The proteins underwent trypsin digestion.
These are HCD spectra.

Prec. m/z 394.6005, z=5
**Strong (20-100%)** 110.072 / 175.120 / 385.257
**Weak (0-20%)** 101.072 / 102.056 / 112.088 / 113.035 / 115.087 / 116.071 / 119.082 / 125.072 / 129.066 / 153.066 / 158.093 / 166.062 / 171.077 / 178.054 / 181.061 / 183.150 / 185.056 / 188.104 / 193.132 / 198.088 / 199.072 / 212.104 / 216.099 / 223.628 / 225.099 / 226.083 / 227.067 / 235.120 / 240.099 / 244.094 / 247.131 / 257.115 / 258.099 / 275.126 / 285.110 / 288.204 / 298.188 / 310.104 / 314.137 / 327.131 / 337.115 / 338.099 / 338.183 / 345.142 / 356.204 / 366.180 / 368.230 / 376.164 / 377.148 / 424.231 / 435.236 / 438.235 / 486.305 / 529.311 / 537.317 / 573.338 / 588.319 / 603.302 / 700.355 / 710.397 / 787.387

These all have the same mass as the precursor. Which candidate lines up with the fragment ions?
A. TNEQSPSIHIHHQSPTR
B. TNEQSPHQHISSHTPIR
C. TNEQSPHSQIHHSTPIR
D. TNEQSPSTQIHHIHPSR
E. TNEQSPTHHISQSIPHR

Candidate C: TNEQSPHSQIHHSTPIR. b and y ion matches: 5 for A, 10 for B, 12 for C, 4 for D and 4 for E.

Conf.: 0.99
Fragment matches: 101.07: imm. Q | 102.06: imm. E | 110.07: imm. H | 112.09: imm. R-NH3 | 158.09: y1-NH3 | 175.12: y1 | 188.10: a2 | 193.13: y3++ | 198.09: b2-H2O | 199.07: b2-NH3 | 216.10: b2 | 225.10: internal-HS | 226.08: internal-NE-H2O | 235.12: internal-PH | 244.09: internal-NE | 247.13: internal-HH-CO | 275.13: internal-HH | 288.20: y2 | 327.13: b3-H2O | 345.14: b3 | 368.23: y3-NH3 | 385.26: y3 | 424.23: y7++ | 438.24: y11+++ | 486.31: y4 | 573.34: y5 | 588.32: y10++ | 700.36: internal-PHSQIH | 710.40: y6